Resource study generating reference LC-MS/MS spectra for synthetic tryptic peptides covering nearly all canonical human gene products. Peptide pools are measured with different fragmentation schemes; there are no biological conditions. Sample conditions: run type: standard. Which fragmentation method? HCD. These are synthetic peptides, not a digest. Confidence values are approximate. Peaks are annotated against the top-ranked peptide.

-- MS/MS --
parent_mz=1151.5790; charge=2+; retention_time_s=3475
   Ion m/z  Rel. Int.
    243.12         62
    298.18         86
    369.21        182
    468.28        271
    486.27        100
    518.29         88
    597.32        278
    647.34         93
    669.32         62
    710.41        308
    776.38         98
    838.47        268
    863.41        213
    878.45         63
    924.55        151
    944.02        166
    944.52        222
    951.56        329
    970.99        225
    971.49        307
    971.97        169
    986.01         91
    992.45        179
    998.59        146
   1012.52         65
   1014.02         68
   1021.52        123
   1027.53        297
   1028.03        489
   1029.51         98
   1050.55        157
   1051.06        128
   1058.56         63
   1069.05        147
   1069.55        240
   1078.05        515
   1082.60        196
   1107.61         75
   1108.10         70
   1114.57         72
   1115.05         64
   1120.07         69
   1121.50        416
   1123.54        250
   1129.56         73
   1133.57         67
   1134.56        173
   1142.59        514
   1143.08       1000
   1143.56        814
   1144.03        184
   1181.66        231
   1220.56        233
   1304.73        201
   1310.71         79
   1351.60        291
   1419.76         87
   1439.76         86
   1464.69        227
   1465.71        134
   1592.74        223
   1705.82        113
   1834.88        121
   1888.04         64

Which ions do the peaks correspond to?
518.29	y4
647.34	y5 +E
776.38	y6 +E
863.41	y7 +S
992.45	y8 +E
1121.50	y9 +E
1220.56	y10 +V
1351.60	y11 +M
1464.69	y12 +L
1592.74	y13 +Q
1705.82	y14 +I
1834.88	y15 +E
298.18	b3 +PVT
369.21	b4 +A
468.28	b5 +V
597.32	b6 +E
710.41	b7 +I
838.47	b8 +Q
951.56	b9 +L
1082.60	b10 +M
1181.66	b11 +V
1310.71	b12 +E
1439.76	b13 +E
970.99	b17^2+
1027.53	b18^2+ +L
1078.05	b19^2+ +T
1069.05	b19-H2O^2+
1069.55	b19-NH3^2+
1142.59	p-H2O^2+
1143.08	p-NH3^2+
486.27	internal-IQLM
971.49	b17^2+ 13C
1028.03	b18^2+ 13C

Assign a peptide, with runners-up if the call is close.
PVTAVEIQLMVEESEERLTE
Conf.: 0.99

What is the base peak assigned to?
The peak at m/z 1143.08 belongs to p-NH3^2+, i.e. the whole peptide after loss of ammonia.